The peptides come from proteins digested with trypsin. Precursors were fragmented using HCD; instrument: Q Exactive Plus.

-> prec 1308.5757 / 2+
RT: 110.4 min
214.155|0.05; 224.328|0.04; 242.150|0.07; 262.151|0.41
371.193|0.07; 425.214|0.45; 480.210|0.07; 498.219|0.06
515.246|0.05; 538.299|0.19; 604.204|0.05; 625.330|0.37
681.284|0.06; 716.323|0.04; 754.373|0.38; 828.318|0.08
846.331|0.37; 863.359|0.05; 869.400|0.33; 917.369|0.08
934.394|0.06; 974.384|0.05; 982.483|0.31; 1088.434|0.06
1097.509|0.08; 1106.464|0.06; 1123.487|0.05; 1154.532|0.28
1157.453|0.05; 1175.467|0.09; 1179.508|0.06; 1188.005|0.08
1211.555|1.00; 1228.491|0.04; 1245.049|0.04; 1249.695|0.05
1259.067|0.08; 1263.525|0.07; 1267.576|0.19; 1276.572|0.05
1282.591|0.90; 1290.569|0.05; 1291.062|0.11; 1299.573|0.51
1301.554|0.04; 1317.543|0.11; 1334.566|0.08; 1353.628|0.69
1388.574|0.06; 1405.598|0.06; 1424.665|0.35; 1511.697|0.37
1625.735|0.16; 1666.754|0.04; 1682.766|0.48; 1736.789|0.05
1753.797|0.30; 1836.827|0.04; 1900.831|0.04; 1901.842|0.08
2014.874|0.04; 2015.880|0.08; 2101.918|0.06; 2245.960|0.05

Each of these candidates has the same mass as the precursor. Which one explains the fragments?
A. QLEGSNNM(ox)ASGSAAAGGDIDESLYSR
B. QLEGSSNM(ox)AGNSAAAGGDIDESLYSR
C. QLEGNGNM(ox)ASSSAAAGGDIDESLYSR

B, QLEGSSNM(ox)AGNSAAAGGDIDESLYSR.

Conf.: 0.99
Explained peaks: {"262.151": "y2+", "425.214": "y3+", "538.299": "y4+", "625.330": "y5+", "754.373": "y6+", "869.400": "y7+", "982.483": "y8+", "1097.509": "y9+", "1154.532": "y10+", "1211.555": "y11+", "1282.591": "y12+", "1353.628": "y13+", "1424.665": "y14+", "1511.697": "y15+", "1625.735": "y16+", "1682.766": "y17+", "1753.797": "y18+", "1900.831": "y19+", "2014.874": "y20+", "2101.918": "y21+", "2245.960": "y23+", "1123.487": "y23++", "1188.005": "y24++", "242.150": "b2+", "371.193": "b3+", "515.246": "b5+", "716.323": "b7+", "863.359": "b8+", "934.394": "b9+", "1263.525": "b13+", "1334.566": "b14+", "1405.598": "b15+", "1836.827": "y19-CH4SO+", "498.219": "b5-NH3+", "846.331": "b8-NH3+", "917.369": "b9-NH3+", "974.384": "b10-NH3+", "1088.434": "b11-NH3+", "1175.467": "b12-NH3+", "1317.543": "b14-NH3+", "1388.574": "b15-NH3+", "214.155": "a2+", "1276.572": "prec-CH4SO++", "1299.573": "prec-H2O++", "1901.842": "y19+ M+1", "2015.880": "y20+ M+1"}